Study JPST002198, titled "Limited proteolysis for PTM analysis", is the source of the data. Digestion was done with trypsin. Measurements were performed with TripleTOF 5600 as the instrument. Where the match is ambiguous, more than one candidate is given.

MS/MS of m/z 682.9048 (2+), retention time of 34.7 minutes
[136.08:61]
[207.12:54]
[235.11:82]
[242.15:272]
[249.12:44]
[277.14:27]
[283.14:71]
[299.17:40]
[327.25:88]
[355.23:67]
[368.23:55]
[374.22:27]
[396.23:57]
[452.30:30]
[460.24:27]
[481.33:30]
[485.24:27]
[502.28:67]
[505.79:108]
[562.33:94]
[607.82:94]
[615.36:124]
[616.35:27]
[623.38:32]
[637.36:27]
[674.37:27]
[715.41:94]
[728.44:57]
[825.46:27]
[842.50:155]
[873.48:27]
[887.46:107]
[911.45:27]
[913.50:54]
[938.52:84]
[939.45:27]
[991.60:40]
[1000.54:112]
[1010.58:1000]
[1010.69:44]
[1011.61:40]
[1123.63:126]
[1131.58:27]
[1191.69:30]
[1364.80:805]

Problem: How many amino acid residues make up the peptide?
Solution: A total of 13 residues.

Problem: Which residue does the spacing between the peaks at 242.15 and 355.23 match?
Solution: The gap comes to 113.08. The residue that fits is leucine or isoleucine (L/I), residue mass 113.08.

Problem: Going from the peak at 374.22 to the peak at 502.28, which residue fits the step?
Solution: The gap is 128.06, which matches glutamine (Q), residue mass 128.06.

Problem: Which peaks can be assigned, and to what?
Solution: 374.22 is y(3) +AQR; 502.28 is y(4) +Q; 615.36 is y(5) +I; 728.44 is y(6) +L; 842.50 is y(7) +N; 913.50 is y(8) +A; 1010.58 is y(9) +P; 505.79 is y(9)(2+); 562.33 is y(10)(2+) +L; 242.15 is b(3) +AAV; 355.23 is b(4) +L; 637.36 is b(7) +PAN; 991.60 is b(10) +LIQ; 485.24 is y(4)-NH3; 825.46 is y(7)-NH3; 1364.80 is parent; 283.14 is int(PAN); 299.17 is int(ANL)

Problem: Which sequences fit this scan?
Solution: {"AAVLPANLIQAQR": "99%"}

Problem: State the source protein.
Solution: 6-phosphogluconate dehydrogenase, decarboxylating (gnd, P00350, Escherichia coli), residues 433 to 445.

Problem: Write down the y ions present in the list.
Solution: y3, y4, y5, y6, y7, y8, y9 and y10.

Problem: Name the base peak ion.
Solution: m/z 1010.58 is identified as y(9), representing the last 9 residues (PANLIQAQR), charge 1+.